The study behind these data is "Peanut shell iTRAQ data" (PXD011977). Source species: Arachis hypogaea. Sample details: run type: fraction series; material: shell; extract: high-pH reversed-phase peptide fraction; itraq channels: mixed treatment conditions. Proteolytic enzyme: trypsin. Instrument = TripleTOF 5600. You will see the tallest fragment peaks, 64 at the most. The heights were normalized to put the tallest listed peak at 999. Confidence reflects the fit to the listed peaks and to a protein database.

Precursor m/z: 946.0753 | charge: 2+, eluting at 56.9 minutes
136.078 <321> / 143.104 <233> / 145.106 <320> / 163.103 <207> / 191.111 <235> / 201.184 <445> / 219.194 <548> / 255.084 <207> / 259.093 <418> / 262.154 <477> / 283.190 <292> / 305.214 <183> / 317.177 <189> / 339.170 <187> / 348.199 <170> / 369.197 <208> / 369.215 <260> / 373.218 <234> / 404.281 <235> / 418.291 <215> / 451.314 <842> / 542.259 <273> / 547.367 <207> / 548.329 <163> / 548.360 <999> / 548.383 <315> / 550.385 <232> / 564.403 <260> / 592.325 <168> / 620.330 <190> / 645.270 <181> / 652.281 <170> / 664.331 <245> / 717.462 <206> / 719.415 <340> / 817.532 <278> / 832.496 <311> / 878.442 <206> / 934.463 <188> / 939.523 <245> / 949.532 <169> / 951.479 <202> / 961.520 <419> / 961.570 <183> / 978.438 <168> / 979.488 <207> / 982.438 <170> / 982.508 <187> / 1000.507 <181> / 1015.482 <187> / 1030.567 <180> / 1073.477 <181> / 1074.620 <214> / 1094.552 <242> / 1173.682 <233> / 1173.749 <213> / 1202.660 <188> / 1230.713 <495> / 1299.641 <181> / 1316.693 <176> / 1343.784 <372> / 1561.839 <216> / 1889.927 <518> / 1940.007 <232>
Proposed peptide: (itraq8)-LSDVLELVGIPK(itraq8) (very strong, 99%)
Modified residues: an iTRAQ 8-plex tag on the N-terminus and an iTRAQ 8-plex tag on K12; Monoisotopic mass: 1890.1651 Da; Bond coverage: 10 of 11; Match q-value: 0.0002; Order not shown by the fragments: S2-D3
Ions assigned: b1 = 418.291; y1 = 451.314; y2 = 548.360; b3 = 620.330; b4 = 719.415; y5 = 817.532; b5 = 832.496; b6 = 961.520; b7 = 1074.620; b8 = 1173.682; b9 = 1230.713; b10 = 1343.784